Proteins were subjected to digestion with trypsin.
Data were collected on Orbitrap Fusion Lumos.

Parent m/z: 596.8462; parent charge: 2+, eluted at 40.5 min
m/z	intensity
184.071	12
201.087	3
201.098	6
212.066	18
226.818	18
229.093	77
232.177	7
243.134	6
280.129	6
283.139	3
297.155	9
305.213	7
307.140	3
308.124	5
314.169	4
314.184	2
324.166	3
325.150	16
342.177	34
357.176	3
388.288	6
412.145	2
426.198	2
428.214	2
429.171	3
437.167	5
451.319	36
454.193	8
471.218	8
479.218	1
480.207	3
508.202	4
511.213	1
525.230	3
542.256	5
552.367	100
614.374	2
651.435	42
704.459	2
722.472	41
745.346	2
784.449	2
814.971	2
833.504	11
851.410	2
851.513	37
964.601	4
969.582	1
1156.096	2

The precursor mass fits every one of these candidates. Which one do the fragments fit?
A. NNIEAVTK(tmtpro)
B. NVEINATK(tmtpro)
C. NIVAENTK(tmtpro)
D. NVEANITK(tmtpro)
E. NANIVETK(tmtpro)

A, namely NNIEAVTK(tmtpro). How many b and y ions does each candidate match? 10 for A, 2 for B, 2 for C, 2 for D and 2 for E.

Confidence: 99%
Peak labels:
* 201.087 = int(EA)
* 201.098 = a2
* 212.066 = b2-NH3
* 229.093 = b2
* 243.134 = int(IE)
* 305.213 = cleaved tag
* 314.169 = int(IEA)
* 314.184 = a3
* 324.166 = b3-H2O
* 325.150 = b3-NH3
* 342.177 = b3
* 357.176 = int(NIE)
* 428.214 = int(NIEA)
* 451.319 = y1
* 454.193 = b4-NH3
* 471.218 = b4
* 525.230 = b5-NH3
* 542.256 = b5
* 552.367 = y2
* 651.435 = y3
* 704.459 = y4-H2O
* 722.472 = y4
* 833.504 = y5-H2O
* 851.513 = y5
* 964.601 = y6